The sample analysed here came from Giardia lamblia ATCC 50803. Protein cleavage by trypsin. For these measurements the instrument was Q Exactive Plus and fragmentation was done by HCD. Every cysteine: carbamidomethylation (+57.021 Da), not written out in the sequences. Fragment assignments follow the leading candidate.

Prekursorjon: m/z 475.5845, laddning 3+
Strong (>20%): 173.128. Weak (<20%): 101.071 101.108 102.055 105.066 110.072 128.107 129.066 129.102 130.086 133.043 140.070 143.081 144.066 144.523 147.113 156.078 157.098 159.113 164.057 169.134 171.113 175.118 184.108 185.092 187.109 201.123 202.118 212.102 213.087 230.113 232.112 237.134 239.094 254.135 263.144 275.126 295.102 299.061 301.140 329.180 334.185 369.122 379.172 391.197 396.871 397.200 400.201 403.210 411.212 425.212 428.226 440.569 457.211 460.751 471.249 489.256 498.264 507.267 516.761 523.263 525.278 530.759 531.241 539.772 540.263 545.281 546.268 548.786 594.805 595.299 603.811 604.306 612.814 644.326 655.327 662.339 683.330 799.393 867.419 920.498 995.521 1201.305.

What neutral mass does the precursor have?
From (m/z − 1.00728) × 3 we get 1423.732 Da.

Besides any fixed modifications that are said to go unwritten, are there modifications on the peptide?
No, none.

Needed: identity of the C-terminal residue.
Lysine, i.e. K.

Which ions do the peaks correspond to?
a2+ at 173.128; y1-H2O+ at 129.102; immonium H at 110.072; y5+ at 525.278; y11-NH3++ at 604.306; y9++ at 498.264; y10++ at 548.786; b2+ at 201.123; immonium Q at 101.071; y1+ at 147.113; y9+ at 995.521; y11-H2O++ at 603.811; int PS at 185.092; y6+ at 662.339; y5-H2O+ at 507.267; y1-NH3+ at 130.086; int QT-H2O at 212.102; y7+ at 799.393; y10-H2O++ at 539.772; y7-H2O++ at 391.197; y9-H2O++ at 489.256; int QT at 230.113; y6-H2O+ at 644.326; y11++ at 612.814; y7++ at 400.201; b3+ at 329.180; int PVHH at 471.249; int HPSG at 379.172; int QT-CO at 202.118; y4+ at 428.226; int HH at 275.126; int PVHHPS at 655.327; y10-NH3++ at 540.263; y5-H2O++ at 254.135; y5++ at 263.144; int VH at 237.134; int PVH at 334.185; immonium K at 101.108; int PS-CO at 157.098

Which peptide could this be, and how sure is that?
SIQTPVHHPSGHK [0.99]

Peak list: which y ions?
y1, y4, y5, y6, y7, y9, y10 and y11.

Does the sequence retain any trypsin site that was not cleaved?
No.

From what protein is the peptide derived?
Ankyrin repeat protein 1 (GL50803_00113622, A8BKY7, Giardia intestinalis), residues 1431 to 1443.

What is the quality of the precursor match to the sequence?
The m/z calculates to 475.5846, so the error is -0.3 ppm.